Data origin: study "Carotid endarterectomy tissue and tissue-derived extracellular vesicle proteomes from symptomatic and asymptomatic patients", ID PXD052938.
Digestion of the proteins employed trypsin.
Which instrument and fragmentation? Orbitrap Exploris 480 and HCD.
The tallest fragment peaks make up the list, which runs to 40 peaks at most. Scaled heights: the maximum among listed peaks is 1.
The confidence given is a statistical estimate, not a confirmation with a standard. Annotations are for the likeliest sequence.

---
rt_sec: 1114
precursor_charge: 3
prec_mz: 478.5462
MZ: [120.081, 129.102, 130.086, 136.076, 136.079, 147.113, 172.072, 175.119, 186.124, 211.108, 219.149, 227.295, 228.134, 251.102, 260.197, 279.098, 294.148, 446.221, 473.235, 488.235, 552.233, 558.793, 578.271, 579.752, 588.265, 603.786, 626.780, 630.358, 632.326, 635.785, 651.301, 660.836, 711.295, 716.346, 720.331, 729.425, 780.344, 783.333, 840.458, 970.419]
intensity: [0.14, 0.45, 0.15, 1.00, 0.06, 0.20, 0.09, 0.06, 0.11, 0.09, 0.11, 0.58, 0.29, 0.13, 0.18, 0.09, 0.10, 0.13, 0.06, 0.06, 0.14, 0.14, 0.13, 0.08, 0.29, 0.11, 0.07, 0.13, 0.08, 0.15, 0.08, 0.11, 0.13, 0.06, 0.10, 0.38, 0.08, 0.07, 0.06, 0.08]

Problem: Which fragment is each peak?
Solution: 129.102 (y1-H2O), 130.086 (y1-NH3), 136.076 (immonium Y), 147.113 (y1), 251.102 (a2), 279.098 (b2), 294.148 (y2), 488.235 (y4-CH4SO), 552.233 (y4), 578.271 (y9^2+), 603.786 (y10-CH4SO^2+), 626.780 (y10-H2O^2+), 635.785 (y10^2+), 651.301 (y5), 716.346 (y6-CH4SO), 780.344 (y6), 783.333 (b6), 970.419 (y7)

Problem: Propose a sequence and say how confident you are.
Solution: YDGKW[Trp->Kynurenin]EVEEM[Oxidation]K (90%)

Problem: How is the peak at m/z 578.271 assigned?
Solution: At m/z 578.271: y9^2+, corresponding to the last 9 residues (GKWEVEEMK), charge 2+.

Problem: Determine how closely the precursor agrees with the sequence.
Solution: theoretical_mz=478.5466; error=-0.9 ppm.

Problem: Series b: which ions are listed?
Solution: b2 and b6.

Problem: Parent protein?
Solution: Calnexin (CANX, P27824), residues 100 to 110.